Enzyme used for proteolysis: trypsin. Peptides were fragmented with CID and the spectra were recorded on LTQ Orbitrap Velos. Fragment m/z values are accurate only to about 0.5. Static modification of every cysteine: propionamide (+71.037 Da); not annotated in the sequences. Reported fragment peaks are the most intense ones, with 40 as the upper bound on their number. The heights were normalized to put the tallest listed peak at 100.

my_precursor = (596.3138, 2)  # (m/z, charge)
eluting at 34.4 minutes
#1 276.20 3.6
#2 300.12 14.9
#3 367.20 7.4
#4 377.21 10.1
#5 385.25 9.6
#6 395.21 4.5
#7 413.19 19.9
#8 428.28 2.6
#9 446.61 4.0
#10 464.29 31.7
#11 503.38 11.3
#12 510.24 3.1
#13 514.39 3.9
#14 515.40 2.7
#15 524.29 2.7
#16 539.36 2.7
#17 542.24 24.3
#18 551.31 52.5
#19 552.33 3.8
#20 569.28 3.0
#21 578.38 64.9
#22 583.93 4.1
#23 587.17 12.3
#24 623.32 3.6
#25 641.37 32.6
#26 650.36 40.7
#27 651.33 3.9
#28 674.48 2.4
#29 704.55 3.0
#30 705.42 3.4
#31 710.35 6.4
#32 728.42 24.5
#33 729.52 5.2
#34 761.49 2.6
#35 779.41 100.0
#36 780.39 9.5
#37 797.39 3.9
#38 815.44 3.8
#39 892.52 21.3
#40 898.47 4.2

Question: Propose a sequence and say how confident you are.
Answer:
  ADLIEVSSTTR (99%)

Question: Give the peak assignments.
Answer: y2 276.20, y3 377.21, y4 464.29, y5 551.31, y6 650.36, y7 779.41, y8 892.52, y9^2 503.38, b3 300.12, b4 413.19, b5 542.24, b6 641.37, b7 728.42, b8 815.44, y7-H2O 761.49, b4-H2O 395.21, b5-H2O 524.29, b6-H2O 623.32, b7-H2O 710.35, b8-H2O 797.39, b9-H2O 898.47, a4 385.25, a5 514.39, p-H2O^2 587.17, y5 M+1 552.33, y6 M+1 651.33, b7 M+1 729.52, y7 M+1 780.39